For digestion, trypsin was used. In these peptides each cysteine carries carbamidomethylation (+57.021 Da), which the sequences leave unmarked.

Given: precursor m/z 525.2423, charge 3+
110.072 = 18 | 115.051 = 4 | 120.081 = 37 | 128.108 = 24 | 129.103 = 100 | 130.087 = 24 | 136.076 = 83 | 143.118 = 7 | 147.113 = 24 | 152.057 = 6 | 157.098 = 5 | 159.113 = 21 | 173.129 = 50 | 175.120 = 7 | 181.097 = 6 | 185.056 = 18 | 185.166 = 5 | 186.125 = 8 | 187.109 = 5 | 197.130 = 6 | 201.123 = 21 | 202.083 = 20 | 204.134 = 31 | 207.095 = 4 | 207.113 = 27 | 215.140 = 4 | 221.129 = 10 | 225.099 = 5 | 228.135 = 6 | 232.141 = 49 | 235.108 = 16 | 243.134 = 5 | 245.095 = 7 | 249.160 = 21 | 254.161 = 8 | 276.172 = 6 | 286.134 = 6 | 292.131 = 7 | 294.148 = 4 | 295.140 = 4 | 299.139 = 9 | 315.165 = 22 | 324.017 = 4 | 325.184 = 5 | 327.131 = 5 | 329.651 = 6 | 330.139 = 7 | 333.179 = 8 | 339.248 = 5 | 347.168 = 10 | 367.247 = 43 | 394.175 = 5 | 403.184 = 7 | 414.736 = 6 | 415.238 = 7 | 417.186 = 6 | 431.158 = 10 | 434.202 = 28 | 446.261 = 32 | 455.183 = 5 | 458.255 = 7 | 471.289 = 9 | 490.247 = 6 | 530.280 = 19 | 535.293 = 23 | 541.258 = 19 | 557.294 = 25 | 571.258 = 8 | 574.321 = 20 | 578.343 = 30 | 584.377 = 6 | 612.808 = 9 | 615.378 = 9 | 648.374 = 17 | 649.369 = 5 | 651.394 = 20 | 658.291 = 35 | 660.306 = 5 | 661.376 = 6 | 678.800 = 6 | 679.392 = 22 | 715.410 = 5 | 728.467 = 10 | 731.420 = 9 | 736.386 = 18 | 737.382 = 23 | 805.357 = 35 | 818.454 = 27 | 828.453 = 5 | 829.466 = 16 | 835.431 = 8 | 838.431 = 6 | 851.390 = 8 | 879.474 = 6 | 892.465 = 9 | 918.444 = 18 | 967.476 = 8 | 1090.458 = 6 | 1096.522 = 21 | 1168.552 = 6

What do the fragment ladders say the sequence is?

At charge 3+, a precursor m/z of 525.2423 gives a neutral mass of 1572.705 Da.

The y ladder begins at 19.018 (water plus a proton) and is read from the C-terminus:
y1 175.120: +156.102 = R
y2 232.141: +57.021 = G
y3 347.168: +115.027 = D
y4 434.202: +87.034 = S
y5 571.258: +137.056 = H
y6 658.291: +87.033 = S
y7 805.357: +147.066 = F
y8 918.444: +113.087 = L/I
Whole peptide (MH+) minus the last y ion: 655.27 = a gap that this step does not resolve

From the N-terminus, the b series, with one proton (1.007) as its origin:
b2 202.083: +201.076 = possibly N + S (order not shown)
b3 330.139: +128.056 = Q

Joining the ladders at b 330.139 and y 918.444: 326.14 = possibly Y + Y

So far the sequence reads [201.076]Q[326.14]LFSHSDGR, with masses in place of the unread parts. L is written for L/I.

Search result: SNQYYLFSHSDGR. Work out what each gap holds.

- SN: calculated 201.075, observed 201.076
- YY: calculated 326.127, observed 326.14
Its calculated mass is 1572.696 Da, and the precursor gives 1572.705.

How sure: high
Marked peaks:
mz,ion
110.072,H immonium
120.081,F immonium
136.076,Y immonium
175.120,y1
185.056,b2-NH3
202.083,b2
232.141,y2
286.134,y5++
329.651,y6++
330.139,b3
347.168,y3
394.175,y7-H2O++
403.184,y7++
434.202,y4
541.258,y9++
571.258,y5
658.291,y6
805.357,y7
918.444,y8
Looks chimeric with: VTFKEETYQLEGK, charge 3, m/z 524.60; its peaks: y1 147.113, b2 201.123, y2 204.134, y3 333.179, y4 446.261, y5 574.321, y6 737.382, y7 838.431, y8 967.476, y9 1096.522